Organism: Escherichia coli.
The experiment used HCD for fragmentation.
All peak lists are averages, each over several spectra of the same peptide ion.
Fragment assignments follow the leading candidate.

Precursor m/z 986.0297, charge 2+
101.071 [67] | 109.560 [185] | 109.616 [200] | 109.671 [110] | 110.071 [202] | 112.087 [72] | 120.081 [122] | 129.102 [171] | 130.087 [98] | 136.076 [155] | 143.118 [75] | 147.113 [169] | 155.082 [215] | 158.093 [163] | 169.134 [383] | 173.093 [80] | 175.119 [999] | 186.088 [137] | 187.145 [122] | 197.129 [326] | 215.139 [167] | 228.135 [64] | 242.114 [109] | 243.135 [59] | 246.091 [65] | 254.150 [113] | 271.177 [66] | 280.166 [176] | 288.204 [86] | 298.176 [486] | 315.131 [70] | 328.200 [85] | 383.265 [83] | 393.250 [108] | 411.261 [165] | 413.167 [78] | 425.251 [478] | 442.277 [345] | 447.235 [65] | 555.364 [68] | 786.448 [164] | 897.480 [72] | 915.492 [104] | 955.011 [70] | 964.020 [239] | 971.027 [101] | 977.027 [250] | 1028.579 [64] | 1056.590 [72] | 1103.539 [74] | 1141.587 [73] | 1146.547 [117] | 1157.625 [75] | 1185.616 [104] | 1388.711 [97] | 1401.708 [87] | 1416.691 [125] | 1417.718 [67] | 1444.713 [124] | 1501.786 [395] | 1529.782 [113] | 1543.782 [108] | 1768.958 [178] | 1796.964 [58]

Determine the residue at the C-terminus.
Arginine, written R.

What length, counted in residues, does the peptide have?
Length: 19 residues.

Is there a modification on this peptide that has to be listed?
Yes: a sodium ion in place of a proton on E10.

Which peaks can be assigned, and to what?
175.12 y1, 288.20 y2, 442.28 y4, 555.36 y5, 786.45 y8, 915.49 y9, 197.13 b2, 298.18 b3, 411.26 b4, 1185.62 b11, 1416.69 b14, 1529.78 b15, 1796.96 b18, 158.09 y1-NH3, 271.18 y2-NH3, 328.20 y3-NH3, 425.25 y4-NH3, 897.48 y9-H2O, 1146.55 y11-NH3, 1444.71 y14-NH3, 1543.78 y15-NH3, 280.17 b3-H2O, 393.25 b4-H2O, 169.13 a2, 383.27 a4, 1157.63 a11, 1388.71 a14, 1501.79 a15, 1768.96 a18, 977.03 precursor-H2O 2+, 155.08 int. PG, 187.15 int. TI-CO, 215.14 int. TI, 101.07 immonium Q, 112.09 immonium R-NH3

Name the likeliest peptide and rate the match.
PVTIVGLQPEEGSSIPGIR plus a sodium ion in place of a proton (+21.982 Da), site not determined - 99%

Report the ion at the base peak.
The peak at m/z 175.119 is the ion y1, which here means the last residue (R), charge 1+.

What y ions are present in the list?
y1, y2, y4, y5, y8 and y9.

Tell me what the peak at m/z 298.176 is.
m/z: 298.176 | Ion: b3 | Description: the first 3 residues (PVT), charge 1+

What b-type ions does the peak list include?
b2, b3, b4, b11, b14, b15 and b18.